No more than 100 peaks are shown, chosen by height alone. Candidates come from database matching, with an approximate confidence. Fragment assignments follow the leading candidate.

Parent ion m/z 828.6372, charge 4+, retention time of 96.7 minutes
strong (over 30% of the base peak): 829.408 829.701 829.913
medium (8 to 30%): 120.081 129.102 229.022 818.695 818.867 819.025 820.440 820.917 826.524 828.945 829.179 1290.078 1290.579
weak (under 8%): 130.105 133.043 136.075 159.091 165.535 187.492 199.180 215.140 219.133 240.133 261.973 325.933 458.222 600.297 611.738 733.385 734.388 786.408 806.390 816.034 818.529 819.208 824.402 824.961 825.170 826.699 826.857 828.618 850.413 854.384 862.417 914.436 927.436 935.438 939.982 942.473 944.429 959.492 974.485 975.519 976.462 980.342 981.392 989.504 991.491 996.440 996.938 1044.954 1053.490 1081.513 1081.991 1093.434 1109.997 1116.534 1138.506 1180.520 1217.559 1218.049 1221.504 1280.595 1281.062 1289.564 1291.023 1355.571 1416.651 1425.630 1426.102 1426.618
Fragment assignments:
219.133	y2
458.222	b4
980.342	b8
1093.434	b9
1221.504	b10
996.440	b17²⁺
1109.997	b20²⁺
1138.506	b21²⁺
1217.559	b23²⁺
1289.564	b25²⁺
240.133	b2-H2O
1180.520	b22-NH3²⁺
1281.062	b25-NH3²⁺
1425.630	b28-NH3²⁺
120.081	immonium F
133.043	immonium C(cam)
996.938	b17²⁺ 13C
Leading candidate: KEAESC(cam)DC(cam)LQGFQLTHSLGGGTGSGMGTLLIS, low, 45%; KEAESC(cam)DC(cam)LQGFQLTHSLGGGTGSGMGTLLLS, low, 45%
Mass alone cannot separate the I and L versions.
Measured neutral mass: 3310.520 Da

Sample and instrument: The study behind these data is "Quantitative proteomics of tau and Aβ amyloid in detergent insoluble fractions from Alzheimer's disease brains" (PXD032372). Source organism: Homo sapiens. Sarkosyl-insoluble pellets from frontal cortex of Alzheimer's disease brains were analysed by quantitative proteomics to measure amyloid-beta and tau peptides and their modifications. All runs are from AD brains; there is no control group. Sample conditions: material: frontal cortex; clinical group: Alzheimer's disease. Digested with Lys-N. Fragmentation: HCD; instrument: Orbitrap Eclipse.